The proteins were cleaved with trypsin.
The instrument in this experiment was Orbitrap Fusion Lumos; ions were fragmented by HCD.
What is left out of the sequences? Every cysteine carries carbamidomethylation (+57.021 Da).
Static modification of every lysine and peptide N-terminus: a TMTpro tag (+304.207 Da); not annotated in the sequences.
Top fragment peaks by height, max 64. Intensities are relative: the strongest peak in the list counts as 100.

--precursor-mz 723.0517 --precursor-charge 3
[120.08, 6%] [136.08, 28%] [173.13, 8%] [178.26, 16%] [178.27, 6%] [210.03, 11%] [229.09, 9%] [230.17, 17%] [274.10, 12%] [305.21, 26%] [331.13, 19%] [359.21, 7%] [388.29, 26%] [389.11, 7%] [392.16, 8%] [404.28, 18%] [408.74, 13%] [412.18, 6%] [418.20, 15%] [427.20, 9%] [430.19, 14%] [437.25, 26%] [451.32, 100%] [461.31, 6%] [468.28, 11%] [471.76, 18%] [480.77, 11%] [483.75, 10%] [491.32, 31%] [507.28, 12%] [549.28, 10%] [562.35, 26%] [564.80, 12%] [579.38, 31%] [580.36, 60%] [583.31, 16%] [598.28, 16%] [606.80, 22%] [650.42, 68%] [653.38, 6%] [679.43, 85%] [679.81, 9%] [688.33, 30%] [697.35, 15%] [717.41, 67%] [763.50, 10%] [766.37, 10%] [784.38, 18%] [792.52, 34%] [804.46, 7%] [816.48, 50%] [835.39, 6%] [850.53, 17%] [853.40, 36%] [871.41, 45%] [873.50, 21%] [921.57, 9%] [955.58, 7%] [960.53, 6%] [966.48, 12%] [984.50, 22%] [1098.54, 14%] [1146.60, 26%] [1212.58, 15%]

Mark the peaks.
451.32 y1+; 580.36 y2+; 679.43 y3+; 792.52 y4+; 955.58 y5+; 468.28 b1+; 583.31 b2+; 697.35 b4+; 784.38 b5+; 871.41 b6+; 984.50 b7+; 1098.54 b8+; 1212.58 b9+; 562.35 y2-H2O+; 766.37 b5-H2O+; 853.40 b6-H2O+; 966.48 b7-H2O+; 229.09 int. NN; 392.16 int. NNY; 136.08 imm Y; 305.21 tag ion

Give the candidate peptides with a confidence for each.
YDGGSSINNYIVEK (prob. 90%)

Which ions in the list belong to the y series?
y1, y2, y3, y4 and y5.

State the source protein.
Titin (Ttn, A2ASS6), residues 24056 to 24069.